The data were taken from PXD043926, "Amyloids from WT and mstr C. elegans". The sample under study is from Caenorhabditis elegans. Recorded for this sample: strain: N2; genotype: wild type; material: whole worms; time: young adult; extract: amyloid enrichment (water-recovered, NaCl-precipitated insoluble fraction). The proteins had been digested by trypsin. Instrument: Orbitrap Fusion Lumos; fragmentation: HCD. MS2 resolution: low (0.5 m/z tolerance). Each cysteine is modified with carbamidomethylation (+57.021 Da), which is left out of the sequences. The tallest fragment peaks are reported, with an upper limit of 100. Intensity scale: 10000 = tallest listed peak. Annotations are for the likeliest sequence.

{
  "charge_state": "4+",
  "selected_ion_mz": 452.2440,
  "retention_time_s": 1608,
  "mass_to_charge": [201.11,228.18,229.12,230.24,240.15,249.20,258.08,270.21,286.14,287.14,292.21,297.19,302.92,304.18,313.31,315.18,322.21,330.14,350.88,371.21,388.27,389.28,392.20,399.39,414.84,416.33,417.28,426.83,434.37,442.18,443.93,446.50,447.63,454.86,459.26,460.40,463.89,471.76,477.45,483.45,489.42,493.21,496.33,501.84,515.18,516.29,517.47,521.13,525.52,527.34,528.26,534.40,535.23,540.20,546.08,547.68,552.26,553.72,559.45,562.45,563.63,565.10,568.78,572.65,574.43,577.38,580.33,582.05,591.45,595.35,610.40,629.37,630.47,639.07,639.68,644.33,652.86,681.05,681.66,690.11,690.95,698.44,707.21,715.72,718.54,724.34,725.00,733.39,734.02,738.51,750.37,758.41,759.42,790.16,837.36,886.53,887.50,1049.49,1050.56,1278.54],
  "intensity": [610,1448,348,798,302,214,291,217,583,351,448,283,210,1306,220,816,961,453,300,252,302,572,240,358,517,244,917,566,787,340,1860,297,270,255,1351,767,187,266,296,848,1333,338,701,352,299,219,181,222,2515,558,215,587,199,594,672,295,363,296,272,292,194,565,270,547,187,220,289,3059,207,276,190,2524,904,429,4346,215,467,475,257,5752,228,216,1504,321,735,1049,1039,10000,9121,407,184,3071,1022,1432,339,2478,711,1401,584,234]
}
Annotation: [(322.21, "y2 +FR"), (459.26, "y3 +H"), (629.37, "y5 +GL"), (315.18, "y5++"), (758.41, "y6 +E"), (886.53, "y7 +K"), (443.93, "y7++"), (1049.49, "y8 +Y"), (525.52, "y8++"), (582.05, "y9++ +L"), (639.68, "y10++ +D"), (690.11, "y11++ +T"), (733.39, "y12++ +S"), (489.42, "y12+++"), (790.16, "y13++ +L"), (228.18, "b3 +IGG"), (644.33, "b7"), (304.18, "y2-H2O"), (724.34, "y12-H2O++"), (630.47, "y5 isotope"), (759.42, "y6 isotope"), (887.50, "y7 isotope"), (1050.56, "y8 isotope")]
Leading candidate: IGGLSTDLYKEGLHFR
Reliability: high, 99%
Chemical formula: C82H128N22O24; Theoretical neutral mass: 1804.9472 Da; Precursor error: -0.2 ppm; Explained intensity: 56%; Bond coverage: 11 of 15; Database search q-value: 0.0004; Organism: Caenorhabditis elegans; Measured neutral mass: 1804.947 Da